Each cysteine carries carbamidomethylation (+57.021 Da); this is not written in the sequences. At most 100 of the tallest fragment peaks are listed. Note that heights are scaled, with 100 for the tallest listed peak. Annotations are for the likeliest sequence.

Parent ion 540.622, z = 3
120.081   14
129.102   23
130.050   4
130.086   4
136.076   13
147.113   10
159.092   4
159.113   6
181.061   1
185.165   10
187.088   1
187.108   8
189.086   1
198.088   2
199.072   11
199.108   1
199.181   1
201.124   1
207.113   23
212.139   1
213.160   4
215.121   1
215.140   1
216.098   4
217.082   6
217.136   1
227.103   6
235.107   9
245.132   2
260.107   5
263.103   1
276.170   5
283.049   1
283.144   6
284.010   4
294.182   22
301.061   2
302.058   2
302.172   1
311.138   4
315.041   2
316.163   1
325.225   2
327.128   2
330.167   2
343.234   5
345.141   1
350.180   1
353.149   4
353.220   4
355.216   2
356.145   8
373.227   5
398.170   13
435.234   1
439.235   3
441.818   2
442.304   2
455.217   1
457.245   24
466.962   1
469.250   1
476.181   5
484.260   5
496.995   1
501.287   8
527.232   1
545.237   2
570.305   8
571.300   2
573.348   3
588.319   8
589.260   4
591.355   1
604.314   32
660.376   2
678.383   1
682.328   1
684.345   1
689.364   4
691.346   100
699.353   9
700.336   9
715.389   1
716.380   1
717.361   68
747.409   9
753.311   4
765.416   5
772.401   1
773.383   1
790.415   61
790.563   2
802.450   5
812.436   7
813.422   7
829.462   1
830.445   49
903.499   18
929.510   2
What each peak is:
120.08 → immonium F
129.10 → y1-H2O
130.09 → y1-NH3
136.08 → immonium Y
147.11 → y1
159.11 → int. VS-CO
185.17 → int. IV-CO
187.11 → int. VS
189.09 → int. SQ(+0.98)-CO
198.09 → int. QS-H2O
199.07 → int. SQ(+0.98)-H2O
207.11 → int. SF-CO
213.16 → int. IV
216.10 → int. QS
217.08 → int. SQ(+0.98)
217.14 → int. IM-CO
235.11 → int. SF
245.13 → int. IM
260.11 → int. MQ
276.17 → y2-H2O
283.14 → int. FY-CO
294.18 → y2
311.14 → int. FY
327.13 → int. QSQ(+0.98)-H2O
330.17 → int. SQ(+0.98)I
345.14 → int. QSQ(+0.98)
350.18 → b6-H2O²⁺
355.22 → b3-H2O
373.23 → b3
398.17 → int. SFY
439.24 → y3-H2O
457.25 → y3
476.18 → int. MQSQ(+0.98)
484.26 → b4-NH3
501.29 → b4
545.24 → int. SFYF
570.31 → b5-H2O
588.32 → b5
604.31 → y4
689.36 → a6
691.35 → y5
699.35 → b6-H2O
700.34 → b6-NH3
717.36 → b6
772.40 → y6-H2O
773.38 → y6-NH3
790.42 → y6
802.45 → a7
812.44 → b7-H2O
813.42 → b7-NH3
830.45 → b7
903.50 → y7
929.51 → b8
Best hit: KIMQSQ(+0.98)IVSFYFK
Probability: 0.99
Mods: deamidation on Q6; Chemical formula: C77H118N16O20S; Monoisotopic mass: 1618.8429 Da; Cleavages seen: 10 of 12; Taxon: Homo sapiens

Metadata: organism=Homo sapiens. The enzyme used for digestion was trypsin. The fragments were produced by HCD.